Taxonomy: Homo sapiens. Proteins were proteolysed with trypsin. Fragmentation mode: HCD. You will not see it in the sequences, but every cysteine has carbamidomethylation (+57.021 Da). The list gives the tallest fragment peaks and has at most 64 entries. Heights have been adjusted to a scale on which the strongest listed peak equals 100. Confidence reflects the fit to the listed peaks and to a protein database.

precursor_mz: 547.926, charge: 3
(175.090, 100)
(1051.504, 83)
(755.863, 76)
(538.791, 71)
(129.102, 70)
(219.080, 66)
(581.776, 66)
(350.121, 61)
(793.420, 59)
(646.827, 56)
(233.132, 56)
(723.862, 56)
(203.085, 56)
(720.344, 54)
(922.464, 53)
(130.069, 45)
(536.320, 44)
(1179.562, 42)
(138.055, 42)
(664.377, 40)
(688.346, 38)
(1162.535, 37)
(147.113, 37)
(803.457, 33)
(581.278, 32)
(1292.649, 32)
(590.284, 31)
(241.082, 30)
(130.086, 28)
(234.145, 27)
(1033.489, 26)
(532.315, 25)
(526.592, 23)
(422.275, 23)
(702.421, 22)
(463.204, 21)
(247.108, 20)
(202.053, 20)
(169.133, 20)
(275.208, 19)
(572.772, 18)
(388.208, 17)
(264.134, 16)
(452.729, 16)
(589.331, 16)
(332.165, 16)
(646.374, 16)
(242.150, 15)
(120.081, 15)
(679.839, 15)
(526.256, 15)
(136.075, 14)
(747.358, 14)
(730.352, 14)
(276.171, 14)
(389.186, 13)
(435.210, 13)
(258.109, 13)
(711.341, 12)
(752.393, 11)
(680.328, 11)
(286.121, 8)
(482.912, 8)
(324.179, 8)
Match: MAM[Oxidation]IQEEEQNFKK [high]
Molecular formula: C69H112N18O24S2
Matched intensity: 73%
Cleavages seen: 12 of 12
Species: Homo sapiens
Neutral mass: 1640.756 Da
Order not shown by the fragments: none
Marked peaks: 120.081 [F immonium] | 129.102 [y1-H2O+] | 130.086 [y1-NH3+] | 147.113 [y1+] | 175.090 [a2+] | 203.085 [b2+] | 219.080 [internal AM[Oxidation]] | 242.150 [internal IQ] | 258.109 [internal QE] | 275.208 [y2+] | 276.171 [internal FK] | 286.121 [b3-CH4SO+] | 324.179 [y5-NH3++] | 332.165 [internal AM[Oxidation]I] | 350.121 [b3+] | 388.208 [y6-H2O++] | 389.186 [internal M[Oxidation]IQ] | 422.275 [y3+] | 435.210 [a4+] | 452.729 [y7-H2O++] | 463.204 [b4+] | 526.256 [y8++] | 526.592 [precursor-CH4SO+++] | 536.320 [y4+] | 581.278 [y9-H2O++] | 581.776 [y9-NH3++] | 590.284 [y9++] | 646.827 [y10++] | 664.377 [y5+] | 688.346 [y11-CH4SO++] | 711.341 [y11-H2O++] | 720.344 [y11++] | 723.862 [y12-CH4SO++] | 755.863 [y12++] | 793.420 [y6+] | 922.464 [y7+] | 1033.489 [y8-H2O+] | 1051.504 [y8+] | 1162.535 [y9-NH3+] | 1179.562 [y9+] | 1292.649 [y10+]